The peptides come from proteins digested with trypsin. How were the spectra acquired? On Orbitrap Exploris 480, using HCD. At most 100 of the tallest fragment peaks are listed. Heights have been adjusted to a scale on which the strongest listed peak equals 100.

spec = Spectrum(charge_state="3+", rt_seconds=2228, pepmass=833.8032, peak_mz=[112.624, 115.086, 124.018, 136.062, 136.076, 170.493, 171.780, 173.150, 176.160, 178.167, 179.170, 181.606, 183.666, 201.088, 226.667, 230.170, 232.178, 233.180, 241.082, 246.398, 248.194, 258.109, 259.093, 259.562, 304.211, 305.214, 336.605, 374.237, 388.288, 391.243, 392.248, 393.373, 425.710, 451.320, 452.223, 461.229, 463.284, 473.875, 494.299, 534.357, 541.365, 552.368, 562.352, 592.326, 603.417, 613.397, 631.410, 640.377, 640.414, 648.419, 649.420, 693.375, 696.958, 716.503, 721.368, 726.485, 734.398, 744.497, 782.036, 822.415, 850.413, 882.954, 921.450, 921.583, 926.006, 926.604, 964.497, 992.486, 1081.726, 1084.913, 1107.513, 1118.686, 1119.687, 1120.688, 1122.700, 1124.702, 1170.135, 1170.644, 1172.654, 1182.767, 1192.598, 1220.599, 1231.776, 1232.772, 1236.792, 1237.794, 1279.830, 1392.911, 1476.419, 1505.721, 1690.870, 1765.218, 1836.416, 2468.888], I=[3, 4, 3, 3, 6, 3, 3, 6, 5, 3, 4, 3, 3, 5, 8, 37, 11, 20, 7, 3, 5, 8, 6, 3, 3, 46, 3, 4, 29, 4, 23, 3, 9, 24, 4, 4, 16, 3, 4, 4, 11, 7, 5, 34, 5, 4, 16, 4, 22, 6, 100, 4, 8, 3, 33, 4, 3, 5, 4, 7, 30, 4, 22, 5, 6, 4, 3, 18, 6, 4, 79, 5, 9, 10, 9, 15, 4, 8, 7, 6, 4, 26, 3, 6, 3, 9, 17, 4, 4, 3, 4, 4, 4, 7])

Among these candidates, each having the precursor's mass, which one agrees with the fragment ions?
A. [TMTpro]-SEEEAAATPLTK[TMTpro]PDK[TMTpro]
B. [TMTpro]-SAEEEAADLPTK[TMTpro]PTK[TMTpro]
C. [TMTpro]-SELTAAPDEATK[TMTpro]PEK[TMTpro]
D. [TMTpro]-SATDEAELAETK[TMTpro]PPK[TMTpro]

B. The b and y ion matches total 5 for A, 20 for B, 2 for C and 4 for D.

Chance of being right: 99%
Peak annotations: 451.320 = y1 | 552.368 = y2 | 649.420 = y3 | 1081.726 = y4 | 541.365 = y4²⁺ | 1182.767 = y5 | 1279.830 = y6 | 640.414 = y6²⁺ | 1392.911 = y7 | 696.958 = y7²⁺ | 392.248 = b1 | 463.284 = b2 | 592.326 = b3 | 721.368 = b4 | 850.413 = b5 | 921.450 = b6 | 992.486 = b7 | 1107.513 = b8 | 1220.599 = b9 | 926.006 = b12²⁺ | 534.357 = y2-H2O | 631.410 = y3-H2O | 693.375 = a4 | 822.415 = a5 | 964.497 = a7 | 1192.598 = a9 | 201.088 = int AE | 241.082 = int EE-H2O | 258.109 = int AAD | 259.093 = int EE | 744.497 = int LPTK[TMTpro] | 305.214 = intact tag